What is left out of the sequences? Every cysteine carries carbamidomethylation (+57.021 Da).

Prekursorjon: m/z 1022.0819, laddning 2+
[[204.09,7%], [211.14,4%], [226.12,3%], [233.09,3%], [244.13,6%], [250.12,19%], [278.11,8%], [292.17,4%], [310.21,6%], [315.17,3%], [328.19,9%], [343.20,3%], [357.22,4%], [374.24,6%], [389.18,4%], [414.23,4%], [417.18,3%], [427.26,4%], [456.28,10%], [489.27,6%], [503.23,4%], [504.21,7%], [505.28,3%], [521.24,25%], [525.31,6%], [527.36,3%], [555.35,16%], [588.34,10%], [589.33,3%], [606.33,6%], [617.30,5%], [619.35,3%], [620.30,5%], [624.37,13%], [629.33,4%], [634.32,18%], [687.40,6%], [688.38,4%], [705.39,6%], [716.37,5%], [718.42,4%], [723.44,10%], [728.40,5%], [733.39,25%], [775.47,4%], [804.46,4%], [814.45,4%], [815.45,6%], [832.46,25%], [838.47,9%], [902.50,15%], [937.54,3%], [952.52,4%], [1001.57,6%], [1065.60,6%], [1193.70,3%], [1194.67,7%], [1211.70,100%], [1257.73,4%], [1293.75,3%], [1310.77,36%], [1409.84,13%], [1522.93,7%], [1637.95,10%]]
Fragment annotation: y3 +NLK 374.24, y4 +D 489.27, y5 +V 588.34, y6 +V 687.40, y8 +SQ 902.50, y9 +V 1001.57, y11 +PL 1211.70, y12 +V 1310.77, y13 +V 1409.84, y14 +L 1522.93, y15 +D 1637.95, b2 +NY 278.11, b4 +KD 521.24, b5 +L 634.32, b6 +V 733.39, b7 +V 832.46, y3-NH3 357.22, y11-H2O 1193.70, y11-NH3 1194.67, y12-NH3 1293.75, b3-NH3 389.18, b4-H2O 503.23, b4-NH3 504.21, b5-NH3 617.30, b6-NH3 716.37, b7-H2O 814.45, a2 250.12, a5 606.33, a6 705.39, a7 804.46, internal PL 211.14, internal KD 244.13, internal YK 292.17, internal VPL 310.21, internal VSQ 315.17, internal DLV 328.19, internal VSQV 414.23, internal DLVV 427.26, internal KDLV 456.28, internal PLVSQ 525.31, internal PLVSQV 624.37
Top hit: NYKDLVVPLVSQVVDNLK, high, 99%
PTMs: none
Formula: C93H155N23O28
Calculated monoisotopic mass: 2042.1412 Da
Precursor error: +3.9 ppm
Intensity explained: 80%
Backbone bonds with an ion: 12 of 17
Species: Galleria mellonella
Measured neutral mass: 2042.149 Da
Residues whose order the peaks leave open: N1-Y2, P8-L9, S11-Q12, N16-K18

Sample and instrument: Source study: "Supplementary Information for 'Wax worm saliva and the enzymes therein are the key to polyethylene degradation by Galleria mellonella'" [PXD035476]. Taxonomy: Galleria mellonella. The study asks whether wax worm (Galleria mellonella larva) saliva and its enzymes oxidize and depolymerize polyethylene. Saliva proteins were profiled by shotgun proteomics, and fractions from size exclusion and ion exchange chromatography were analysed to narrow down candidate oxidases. Conditions of this sample: material: saliva; time: larva; medium: beeswax. Digestion protease: trypsin. Which instrument? Q Exactive HF.